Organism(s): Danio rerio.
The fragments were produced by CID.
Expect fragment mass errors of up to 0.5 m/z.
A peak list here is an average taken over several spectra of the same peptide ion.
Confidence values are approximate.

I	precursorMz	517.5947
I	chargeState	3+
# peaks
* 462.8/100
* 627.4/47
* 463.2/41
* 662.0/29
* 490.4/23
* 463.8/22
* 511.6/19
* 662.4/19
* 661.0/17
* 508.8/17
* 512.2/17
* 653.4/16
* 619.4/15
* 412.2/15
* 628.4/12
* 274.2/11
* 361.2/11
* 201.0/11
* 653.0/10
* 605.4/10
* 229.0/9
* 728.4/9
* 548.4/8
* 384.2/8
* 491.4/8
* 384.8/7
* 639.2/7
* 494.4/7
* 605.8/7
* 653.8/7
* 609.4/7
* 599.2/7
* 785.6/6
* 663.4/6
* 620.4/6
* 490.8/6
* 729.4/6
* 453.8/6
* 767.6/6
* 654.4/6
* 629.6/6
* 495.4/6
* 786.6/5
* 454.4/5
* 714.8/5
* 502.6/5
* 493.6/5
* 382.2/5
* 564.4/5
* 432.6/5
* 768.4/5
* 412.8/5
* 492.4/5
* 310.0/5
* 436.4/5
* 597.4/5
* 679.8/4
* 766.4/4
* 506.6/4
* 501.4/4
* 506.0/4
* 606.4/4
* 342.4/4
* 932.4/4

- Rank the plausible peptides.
  DLIDGITGFEESVR
Confidence: high, 99%

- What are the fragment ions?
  [(274.2, "y2"), (361.2, "y3"), (490.4, "y4"), (619.4, "y5"), (766.4, "y6"), (412.2, "y7^2"), (462.8, "y8^2"), (605.4, "y11^2"), (662.0, "y12^2"), (627.4, "b6"), (728.4, "b7"), (932.4, "b9"), (653.0, "y12-H2O^2"), (609.4, "b6-H2O"), (229.0, "b2 or b4^2"), (511.6, "prec-H2O^3"), (620.4, "y5 M+1"), (628.4, "b6 M+1")]

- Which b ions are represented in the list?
  b6, b7 and b9.

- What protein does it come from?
  Eukaryotic translation initiation factor 3 subunit K (eif3k, Q567V6), residues 127 to 140.

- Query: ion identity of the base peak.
  Assignment for m/z 462.8: y8^2, i.e. the last 8 residues (TGFEESVR), charge 2+.